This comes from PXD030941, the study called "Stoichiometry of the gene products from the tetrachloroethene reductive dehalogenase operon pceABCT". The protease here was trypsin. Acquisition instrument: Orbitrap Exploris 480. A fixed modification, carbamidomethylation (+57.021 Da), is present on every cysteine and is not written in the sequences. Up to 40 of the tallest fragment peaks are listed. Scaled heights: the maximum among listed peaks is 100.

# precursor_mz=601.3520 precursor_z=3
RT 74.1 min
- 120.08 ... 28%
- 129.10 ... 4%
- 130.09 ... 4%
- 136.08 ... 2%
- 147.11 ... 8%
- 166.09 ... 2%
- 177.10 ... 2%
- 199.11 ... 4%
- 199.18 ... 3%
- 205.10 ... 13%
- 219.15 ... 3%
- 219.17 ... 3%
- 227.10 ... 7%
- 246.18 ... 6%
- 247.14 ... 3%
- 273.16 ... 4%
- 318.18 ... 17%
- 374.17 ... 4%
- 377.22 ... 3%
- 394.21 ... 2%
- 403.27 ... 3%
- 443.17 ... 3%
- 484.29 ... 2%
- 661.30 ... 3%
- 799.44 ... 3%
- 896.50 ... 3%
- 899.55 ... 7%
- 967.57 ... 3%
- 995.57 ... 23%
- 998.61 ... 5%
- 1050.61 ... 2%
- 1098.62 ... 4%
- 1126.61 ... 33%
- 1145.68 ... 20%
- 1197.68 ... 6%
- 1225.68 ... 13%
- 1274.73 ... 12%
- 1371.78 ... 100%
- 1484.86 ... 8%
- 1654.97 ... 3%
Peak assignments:
- 147.11: y1
- 246.18: y2
- 377.22: y3
- 899.55: y8
- 998.61: y9
- 1145.68: y10
- 1274.73: y11
- 1371.78: y12
- 1484.86: y13
- 1654.97: y15
- 205.10: b2
- 318.18: b3
- 129.10: y1-H2O
- 130.09: y1-NH3
- 1098.62: b10-H2O
- 177.10: a2
- 199.11: int PE-CO
- 219.15: int FV-CO
- 227.10: int PE
- 247.14: int FV
- 374.17: int PEF
- 120.08: Imm-F
Candidates, best first:
  FGLIPEFVGRLPVMVK (near certain)
PTMs: none; Calculated mass: 1801.0324 Da; Share of listed intensity explained: 70%; Bonds covered: 11 of 15; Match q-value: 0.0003